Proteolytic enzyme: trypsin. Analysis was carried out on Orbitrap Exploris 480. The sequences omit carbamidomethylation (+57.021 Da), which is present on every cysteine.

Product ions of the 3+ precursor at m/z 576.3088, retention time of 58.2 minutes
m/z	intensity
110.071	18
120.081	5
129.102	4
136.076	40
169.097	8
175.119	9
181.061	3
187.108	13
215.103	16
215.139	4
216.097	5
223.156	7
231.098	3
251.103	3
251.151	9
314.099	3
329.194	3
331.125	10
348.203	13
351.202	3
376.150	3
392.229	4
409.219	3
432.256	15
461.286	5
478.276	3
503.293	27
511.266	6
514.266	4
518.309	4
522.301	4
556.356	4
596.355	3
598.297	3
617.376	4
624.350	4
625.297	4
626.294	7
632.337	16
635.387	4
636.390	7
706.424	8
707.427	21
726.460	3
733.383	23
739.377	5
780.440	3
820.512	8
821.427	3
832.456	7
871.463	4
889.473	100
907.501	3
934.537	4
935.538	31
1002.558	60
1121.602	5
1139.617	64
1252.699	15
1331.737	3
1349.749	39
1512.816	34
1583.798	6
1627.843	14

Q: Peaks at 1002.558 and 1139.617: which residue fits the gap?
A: Taking the difference yields 137.059, in agreement with histidine (H), residue mass 137.059.

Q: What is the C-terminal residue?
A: Arginine (R)

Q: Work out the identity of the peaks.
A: 175.119 [y(1) +R] | 432.256 [y(4) +GTV] | 503.293 [y(5) +A] | 632.337 [y(6) +E] | 733.383 [y(7) +T] | 832.456 [y(8) +V] | 889.473 [y(9) +G] | 1002.558 [y(10) +I] | 1139.617 [y(11) +H] | 1252.699 [y(12) +L] | 1349.749 [y(13) +P] | 1512.816 [y(14) +Y] | 1627.843 [y(15) +D] | 215.103 [b(2) +VD] | 871.463 [y(9)-H2O] | 1121.602 [y(11)-H2O] | 1331.737 [y(13)-H2O] | 187.108 [a(2)] | 223.156 [internal-LH-CO] | 231.098 [internal-TE] | 251.151 [internal-LH] | 348.203 [internal-PLH] | 376.150 [internal-DYP] | 461.286 [internal-PLHI] | 511.266 [internal-YPLH] | 518.309 [internal-PLHIG] | 617.376 [internal-PLHIGV] | 110.071 [Imm-H] | 136.076 [Imm-Y]

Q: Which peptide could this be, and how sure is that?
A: VDYPLHIGVTEAGTVR, almost certain, 99%